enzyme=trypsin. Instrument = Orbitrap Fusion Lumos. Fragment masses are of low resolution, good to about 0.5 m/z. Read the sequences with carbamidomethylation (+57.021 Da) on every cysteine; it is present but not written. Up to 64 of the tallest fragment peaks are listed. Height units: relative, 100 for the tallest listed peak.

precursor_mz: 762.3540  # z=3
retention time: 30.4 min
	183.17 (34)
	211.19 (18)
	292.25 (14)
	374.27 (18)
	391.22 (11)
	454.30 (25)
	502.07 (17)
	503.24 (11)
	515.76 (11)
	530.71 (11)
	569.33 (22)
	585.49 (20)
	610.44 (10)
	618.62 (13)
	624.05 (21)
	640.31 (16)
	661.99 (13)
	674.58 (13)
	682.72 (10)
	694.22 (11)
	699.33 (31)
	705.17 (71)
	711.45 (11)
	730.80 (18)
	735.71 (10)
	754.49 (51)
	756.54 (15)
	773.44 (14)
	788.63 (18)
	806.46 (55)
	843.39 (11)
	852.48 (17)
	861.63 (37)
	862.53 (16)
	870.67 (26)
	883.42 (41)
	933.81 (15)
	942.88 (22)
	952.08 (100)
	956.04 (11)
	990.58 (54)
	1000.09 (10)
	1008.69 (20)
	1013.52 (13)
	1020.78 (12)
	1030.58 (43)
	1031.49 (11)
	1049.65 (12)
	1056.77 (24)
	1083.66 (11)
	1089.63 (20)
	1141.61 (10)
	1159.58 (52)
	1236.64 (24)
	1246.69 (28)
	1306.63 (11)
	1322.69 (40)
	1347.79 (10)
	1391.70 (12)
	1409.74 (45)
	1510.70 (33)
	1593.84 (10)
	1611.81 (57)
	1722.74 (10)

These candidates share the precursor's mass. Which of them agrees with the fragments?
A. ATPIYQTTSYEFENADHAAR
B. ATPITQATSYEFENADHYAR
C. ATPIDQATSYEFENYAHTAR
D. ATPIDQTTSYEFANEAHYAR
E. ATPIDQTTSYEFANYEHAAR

A fits best. The b and y ion matches total 21 for A, 4 for B, 4 for C, 4 for D and 6 for E.

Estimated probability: 0.99
Assignments: y4 at 454.30 | y9++ at 515.76 | y5 at 569.33 | y6 at 640.31 | y11++ at 661.99 | y18+++ or y12++ at 705.17 | y7 at 754.49 | y14++ at 806.46 | y15-H2O++ at 861.63 | y15++ at 870.67 | y8 at 883.42 | y16++ at 952.08 | y17++ at 1008.69 | y9-NH3 at 1013.52 | b18++ at 1020.78 | y9 at 1030.58 | y9 isotope at 1031.49 | y10-H2O at 1141.61 | y10 at 1159.58 | y11 at 1322.69 | y12-H2O at 1391.70 | y12 at 1409.74 | y13 at 1510.70 | y14 at 1611.81